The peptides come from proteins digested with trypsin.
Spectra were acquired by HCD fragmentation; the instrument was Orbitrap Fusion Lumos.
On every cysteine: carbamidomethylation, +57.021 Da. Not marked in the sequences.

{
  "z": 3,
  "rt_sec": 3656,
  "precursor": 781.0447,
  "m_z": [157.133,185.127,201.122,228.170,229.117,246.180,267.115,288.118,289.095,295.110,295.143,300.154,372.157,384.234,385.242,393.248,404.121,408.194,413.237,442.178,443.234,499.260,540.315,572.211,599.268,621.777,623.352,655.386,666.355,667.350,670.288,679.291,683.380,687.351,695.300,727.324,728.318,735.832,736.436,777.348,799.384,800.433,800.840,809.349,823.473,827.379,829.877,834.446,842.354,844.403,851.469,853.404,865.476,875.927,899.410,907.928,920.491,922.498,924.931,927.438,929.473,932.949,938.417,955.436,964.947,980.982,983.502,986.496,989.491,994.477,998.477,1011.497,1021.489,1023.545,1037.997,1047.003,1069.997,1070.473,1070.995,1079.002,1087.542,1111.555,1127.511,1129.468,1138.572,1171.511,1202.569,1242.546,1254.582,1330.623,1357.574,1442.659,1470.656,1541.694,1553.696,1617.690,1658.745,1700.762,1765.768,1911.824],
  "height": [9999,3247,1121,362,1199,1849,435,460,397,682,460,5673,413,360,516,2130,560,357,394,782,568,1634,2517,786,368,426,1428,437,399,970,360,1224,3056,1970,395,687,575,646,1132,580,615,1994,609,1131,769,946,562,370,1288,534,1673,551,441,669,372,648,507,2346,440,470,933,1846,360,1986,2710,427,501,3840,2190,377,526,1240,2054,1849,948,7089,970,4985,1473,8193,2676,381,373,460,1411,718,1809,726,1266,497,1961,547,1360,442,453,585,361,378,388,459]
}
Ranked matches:
#1 AIDLNRPACQDTGEIM[+15.9949]FFVK (prob. 99%)
Modified residues: oxidation on M16
Molecular formula: C102H161N27O32S2
Monoisotopic mass: 2340.1242 Da
Mass error: -5.1 ppm
Matched intensity: 74%
Bond coverage: 16 of 19
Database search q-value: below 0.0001
Measured neutral mass: 2340.112 Da
Identified fragments: 157.133 a2 | 185.127 b2 | 201.122 int ID-28 | 228.170 y2-18 | 229.117 int ID | 246.180 y2 | 267.115 int M[+15.9949]F-28 | 288.118 int TGE | 289.095 int CQ | 295.110 int M[+15.9949]F | 295.143 int FF | 300.154 b3 | 384.234 int LNR | 385.242 a4 | 393.248 y3 | 404.121 int CQD | 408.194 int IM[+15.9949]F | 413.237 b4 | 442.178 int M[+15.9949]FF | 499.260 int DLNR | 540.315 y4 | 572.211 int PACQD | 623.352 y5-64 | 655.386 a6 | 666.355 b6-17 | 683.380 b6 | 687.351 y5 | 736.436 y6-64 | 800.433 y6 | 823.473 a8 | 829.877 y14^2 | 834.446 b8-17 | 851.469 b8 | 865.476 y7-64 | 875.927 y15-64^2 | 899.410 y15-17^2 | 907.928 y15^2 | 922.498 y8-64 | 929.473 y7 | 932.949 y16-64^2 | 964.947 y16^2 | 983.502 a9 | 986.496 y8 | 989.491 y17-64^2 | 994.477 b9-17 | 1011.497 b9 | 1021.489 y17^2 | 1023.545 y9-64 | 1047.003 y18-64^2 | 1069.997 y18-18^2 | 1079.002 y18^2 | 1087.542 y9 | 1138.572 y10-64 | 1202.569 y10 | 1254.582 b11 | 1330.623 y11 | 1541.694 b14 | 1658.745 y14